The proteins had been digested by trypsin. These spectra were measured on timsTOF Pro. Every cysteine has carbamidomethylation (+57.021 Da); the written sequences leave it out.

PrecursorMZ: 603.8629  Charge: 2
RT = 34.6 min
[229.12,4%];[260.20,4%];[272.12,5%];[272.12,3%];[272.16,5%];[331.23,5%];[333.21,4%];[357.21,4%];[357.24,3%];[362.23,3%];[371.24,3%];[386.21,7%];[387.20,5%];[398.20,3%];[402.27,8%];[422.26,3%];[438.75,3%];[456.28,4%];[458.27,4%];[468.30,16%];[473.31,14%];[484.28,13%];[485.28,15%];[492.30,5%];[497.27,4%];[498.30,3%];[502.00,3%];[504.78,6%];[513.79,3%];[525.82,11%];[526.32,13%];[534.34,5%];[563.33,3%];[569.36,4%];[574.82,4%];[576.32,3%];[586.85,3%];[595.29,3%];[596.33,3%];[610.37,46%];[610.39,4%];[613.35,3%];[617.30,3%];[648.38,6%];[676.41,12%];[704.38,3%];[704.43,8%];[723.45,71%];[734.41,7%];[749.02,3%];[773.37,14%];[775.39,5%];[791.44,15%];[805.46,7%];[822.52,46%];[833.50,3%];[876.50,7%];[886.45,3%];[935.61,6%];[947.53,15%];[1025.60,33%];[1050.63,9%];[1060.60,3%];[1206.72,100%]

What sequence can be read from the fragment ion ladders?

With a charge of 2+, the precursor at m/z 603.8629 amounts to 1205.711 Da as a neutral molecule.

y ladder as read from the C-terminus, with water plus a proton (19.018) as the base:
y2 260.20: +241.18 = perhaps K + L/I (order unknown)
y3 331.23: +71.03 = A
y4 402.27: +71.04 = A
y5 473.31: +71.04 = A
y6 610.37: +137.06 = H
y7 723.45: +113.08 = L/I
y8 822.52: +99.07 = V
y9 935.61: +113.09 = L/I
y10 1050.63: +115.02 = D
The gap from the last y ion to the whole peptide (MH+) is 156.09, which corresponds to perhaps R, or G + V (order unknown)

b ladder (N-terminus first), start = proton (1.007):
b(n) 272.12: +271.11 = perhaps D + R (order unknown)
b(n) 484.28: +212.16 = perhaps L/I + V (order unknown)
b(n) 734.41: +250.13 = perhaps H + L/I (order unknown)
b(n) 805.46: +71.05 = A
b(n) 876.50: +71.04 = A
b(n) 947.53: +71.03 = A
b(n) 1060.60: +113.07 = L/I
From the last b ion to the whole peptide (MH+ - H2O): 128.11 = K

These singly charged ions give only part of the sequence: [156.09]DLVLHAAALK. Each L may be isoleucine.

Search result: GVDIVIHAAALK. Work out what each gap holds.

156.09 = GV (calculated 156.090)
The whole peptide comes to 1205.713 Da, against 1205.711 measured.

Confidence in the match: high
Peak annotations:
260.20 → y2 +LK
331.23 → y3 +A
402.27 → y4 +A
473.31 → y5 +A
610.37 → y6 +H
723.45 → y7 +I
362.23 → y7++
822.52 → y8 +V
935.61 → y9 +I
468.30 → y9++
1050.63 → y10 +D
525.82 → y10++
272.12 → b3 +GVD
484.28 → b5 +IV
734.41 → b7 +IH
805.46 → b8 +A
876.50 → b9 +A
438.75 → b9++
947.53 → b10 +A
1060.60 → b11 +L
456.28 → y5-NH3
1206.72 → parent